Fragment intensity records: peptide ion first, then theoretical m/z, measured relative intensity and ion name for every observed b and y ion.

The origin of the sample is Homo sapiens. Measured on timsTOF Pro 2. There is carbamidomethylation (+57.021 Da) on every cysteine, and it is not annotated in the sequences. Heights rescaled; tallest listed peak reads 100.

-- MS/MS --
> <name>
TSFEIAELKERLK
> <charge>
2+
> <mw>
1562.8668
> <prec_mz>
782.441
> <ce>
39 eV
# m/z	intensité	attribution
986.599	100.0	y8
465.198	95.9	b4
673.436	83.6	y5
915.562	77.9	y7
1304.684	67.2	b11
416.298	59.0	y3
786.520	48.4	y6
1228.726	42.6	y10
1099.683	32.0	y9
778.362	26.2	b7

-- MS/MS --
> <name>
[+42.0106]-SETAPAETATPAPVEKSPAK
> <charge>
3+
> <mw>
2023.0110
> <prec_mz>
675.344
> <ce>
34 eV
# m/z	intensité	attribution
512.295	100.0	y10^2
428.250	91.6	y8^2
648.862	90.8	y13^2
883.470	88.5	y18^2
259.092	77.1	b2
832.946	77.1	y17^2
528.230	76.3	b5
1195.668	71.8	y12
402.235	68.7	y4
713.383	64.1	y14^2
758.441	63.4	y7
947.991	61.8	y19^2
530.330	56.5	y5
1296.716	42.0	y13
1124.631	35.9	y11
360.140	35.1	b3
855.493	35.1	y8
1023.583	22.1	y10
797.428	8.4	y16^2
315.203	7.6	y3
1425.758	6.9	y14

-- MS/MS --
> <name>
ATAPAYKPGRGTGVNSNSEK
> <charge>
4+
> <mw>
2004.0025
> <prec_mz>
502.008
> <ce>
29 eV
# m/z	intensité	attribution
715.871	100.0	y14^2
363.187	69.9	y3
797.403	69.9	y15^2
881.448	65.7	y17^2
412.219	56.0	b5
678.305	45.5	y6
651.823	32.2	y13^2
857.452	7.0	b9

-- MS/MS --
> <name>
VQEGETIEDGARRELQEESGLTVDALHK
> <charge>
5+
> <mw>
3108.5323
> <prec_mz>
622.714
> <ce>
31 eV
# m/z	intensité	attribution
583.320	100.0	y5
682.388	78.0	y6
783.436	40.9	y7
468.293	38.7	y4
392.222	32.3	y7^2
357.177	27.5	b3
284.172	25.9	y2
234.650	24.0	y4^2
721.355	22.4	b13^2
649.833	18.9	y12^2
448.764	17.6	y8^2
643.305	17.0	b12^2
520.790	16.0	y10^2
785.876	15.5	b14^2
757.373	15.3	b7
397.256	13.0	y3
341.698	12.7	y6^2
477.274	12.4	y9^2
543.241	12.4	b5
896.520	12.2	y8
1035.490	12.0	b18^2
414.198	11.5	b4
228.134	11.4	b2
1112.569	10.8	y20^2
991.027	10.2	y17^2
953.541	10.0	y9
1107.517	9.8	b20^2
1164.059	9.6	b21^2
585.312	9.3	y11^2
1214.583	9.0	b22^2
644.289	8.7	b6
1264.117	8.1	b23^2
842.418	7.5	b15^2
713.862	7.2	y13^2
770.404	6.8	y14^2
970.969	6.6	b17^2
1058.464	6.6	b10
1079.006	6.6	b19^2
1169.616	6.3	y11
1040.573	5.1	y10
1321.631	1.0	b24^2